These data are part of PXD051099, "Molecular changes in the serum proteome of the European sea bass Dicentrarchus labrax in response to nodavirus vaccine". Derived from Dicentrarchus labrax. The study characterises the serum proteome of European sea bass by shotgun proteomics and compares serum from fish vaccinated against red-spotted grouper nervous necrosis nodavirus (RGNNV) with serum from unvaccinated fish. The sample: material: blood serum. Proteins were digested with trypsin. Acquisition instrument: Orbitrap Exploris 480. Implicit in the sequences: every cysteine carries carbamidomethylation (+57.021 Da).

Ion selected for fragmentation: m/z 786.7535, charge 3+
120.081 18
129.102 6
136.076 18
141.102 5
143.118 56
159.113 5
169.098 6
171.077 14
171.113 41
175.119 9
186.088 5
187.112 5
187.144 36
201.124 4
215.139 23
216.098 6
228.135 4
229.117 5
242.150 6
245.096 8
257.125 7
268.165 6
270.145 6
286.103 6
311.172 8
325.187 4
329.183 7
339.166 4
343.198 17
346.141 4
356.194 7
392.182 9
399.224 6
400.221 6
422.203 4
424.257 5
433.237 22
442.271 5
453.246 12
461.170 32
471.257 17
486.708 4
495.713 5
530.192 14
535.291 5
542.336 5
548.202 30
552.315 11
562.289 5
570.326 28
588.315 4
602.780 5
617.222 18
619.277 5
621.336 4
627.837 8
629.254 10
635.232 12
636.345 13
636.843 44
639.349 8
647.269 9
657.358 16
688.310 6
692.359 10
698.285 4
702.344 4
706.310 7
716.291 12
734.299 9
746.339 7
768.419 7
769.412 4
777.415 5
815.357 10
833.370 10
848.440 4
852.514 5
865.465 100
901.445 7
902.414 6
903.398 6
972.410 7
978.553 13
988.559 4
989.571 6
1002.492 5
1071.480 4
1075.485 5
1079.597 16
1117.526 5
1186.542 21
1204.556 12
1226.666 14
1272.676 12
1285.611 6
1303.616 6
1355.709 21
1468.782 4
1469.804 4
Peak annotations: y8 at 865.465, a2 at 143.118, b2 at 171.113, y8²⁺ at 433.237, y12 at 1355.709, imm. F at 120.081, imm. Y at 136.076, b6-H2O at 657.358, y10 at 1079.597, y11 at 1226.666, y9 at 978.553, y18³⁺ at 692.359, int LDY at 392.182, y1 at 175.119, int INT-H2O at 311.172, int INT at 329.183, y7 at 768.419, b4 at 399.224, int LPG at 268.165, b5 at 562.289, y13 at 1468.782, y8-NH3 at 848.440
Peptide: AVLDYINTIEFTLPGSNHVVR (confident, 99%)
Mods: none
Calculated monoisotopic mass: 2357.2379 Da
Precursor error: +0.3 ppm
Bond coverage: 12 of 20
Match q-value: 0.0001
Protein: Vitellogenin domain-containing protein (pum2, A0A8C4GTF6)
Position in protein: 3073-3093
Organism: Dicentrarchus labrax